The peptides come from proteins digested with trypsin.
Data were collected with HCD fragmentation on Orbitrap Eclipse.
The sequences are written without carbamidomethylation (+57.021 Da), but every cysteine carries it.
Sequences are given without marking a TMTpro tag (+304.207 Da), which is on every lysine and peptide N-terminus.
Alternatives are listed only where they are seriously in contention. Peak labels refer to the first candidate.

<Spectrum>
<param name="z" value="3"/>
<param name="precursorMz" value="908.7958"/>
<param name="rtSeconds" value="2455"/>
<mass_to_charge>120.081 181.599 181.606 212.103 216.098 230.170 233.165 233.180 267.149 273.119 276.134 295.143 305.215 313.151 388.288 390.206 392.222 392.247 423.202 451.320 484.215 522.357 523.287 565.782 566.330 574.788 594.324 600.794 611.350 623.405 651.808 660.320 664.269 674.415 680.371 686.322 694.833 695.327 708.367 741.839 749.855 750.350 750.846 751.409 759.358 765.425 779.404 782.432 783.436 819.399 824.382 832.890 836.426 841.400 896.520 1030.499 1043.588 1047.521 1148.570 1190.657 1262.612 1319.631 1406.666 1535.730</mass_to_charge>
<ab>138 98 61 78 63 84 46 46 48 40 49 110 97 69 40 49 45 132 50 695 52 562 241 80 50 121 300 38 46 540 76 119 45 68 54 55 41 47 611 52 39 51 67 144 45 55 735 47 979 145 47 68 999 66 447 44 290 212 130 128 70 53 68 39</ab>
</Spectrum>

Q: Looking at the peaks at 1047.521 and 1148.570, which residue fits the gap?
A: The gap comes to 101.049. The residue that fits is threonine (T), residue mass 101.048.

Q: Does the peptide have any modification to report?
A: None.

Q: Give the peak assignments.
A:
120.081,Imm-F
212.103,int. PN
216.098,int. NT
267.149,int. FF-CO
273.119,int. TNG
276.134,int. QF
295.143,int. FF
305.215,whole tag
313.151,int. PNT
392.222,y4++
392.247,b1
423.202,int. QFF
451.320,y1
484.215,int. PNTNG
522.357,y2
523.287,b2
566.330,a3
594.324,b3
623.405,y3
680.371,a4
708.367,b4
751.409,a5
765.425,y4-H2O
779.404,b5
783.436,y4
819.399,b6-NH3
836.426,b6
896.520,y5
1030.499,b8-NH3
1043.588,y6
1047.521,b8
1148.570,b9
1190.657,y7
1262.612,b10
1319.631,b11
1406.666,b12

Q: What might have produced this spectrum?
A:
#1 SMANAGPNTNGSQFFICTAK, probability 0.99

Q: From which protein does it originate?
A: Peptidyl-prolyl cis-trans isomerase A (Ppia, P17742), residues 99 to 118.

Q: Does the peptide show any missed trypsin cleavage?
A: No.